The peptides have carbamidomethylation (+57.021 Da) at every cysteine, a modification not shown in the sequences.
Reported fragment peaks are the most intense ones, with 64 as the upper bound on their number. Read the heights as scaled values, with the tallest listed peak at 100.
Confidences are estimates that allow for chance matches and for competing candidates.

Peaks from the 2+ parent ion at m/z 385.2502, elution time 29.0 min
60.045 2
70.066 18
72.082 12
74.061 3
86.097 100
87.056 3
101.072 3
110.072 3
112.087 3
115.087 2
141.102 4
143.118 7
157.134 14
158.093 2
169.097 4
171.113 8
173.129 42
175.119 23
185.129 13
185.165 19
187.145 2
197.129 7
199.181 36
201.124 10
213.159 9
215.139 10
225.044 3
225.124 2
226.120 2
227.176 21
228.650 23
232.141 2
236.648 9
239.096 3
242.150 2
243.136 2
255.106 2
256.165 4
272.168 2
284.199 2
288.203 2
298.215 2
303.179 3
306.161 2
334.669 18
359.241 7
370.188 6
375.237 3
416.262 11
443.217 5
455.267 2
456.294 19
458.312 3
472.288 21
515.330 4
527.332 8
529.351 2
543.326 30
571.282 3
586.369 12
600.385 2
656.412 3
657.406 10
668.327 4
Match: LLAPTVR [leaning, 65%]; or LLAPLSR [doubtful, 30%]
More than one sequence is compatible with the scan.
Observed mass: 768.486 Da
Peak annotations, assuming the first: 70.066 (immonium P), 72.082 (immonium V), 74.061 (immonium T), 86.097 (immonium L/I), 112.087 (immonium R-NH3), 141.102 (int(AP-CO)), 157.134 (int(LA-CO)), 158.093 (y1-NH3), 169.097 (int(AP)), 173.129 (int(TV-CO)), 175.119 (y1), 185.129 (int(LA)), 199.181 (a2), 201.124 (int(TV)), 227.176 (b2), 236.648 (y4^2+), 272.168 (y5^2+), 298.215 (b3), 375.237 (y3), 455.267 (y4-NH3), 472.288 (y4), 543.326 (y5), 656.412 (y6)
Looks chimeric with: LGAAVLAR, 2+, precursor 385.75. Ions: 171.113 (b2), 242.150 (b3), 359.241 (y3), 458.312 (y4), 600.385 (y6), 657.406 (y7)

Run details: The biological source of the sample is Frankia alni ACN14a. The digestion used trypsin. The experiment used Q Exactive as its mass spectrometer.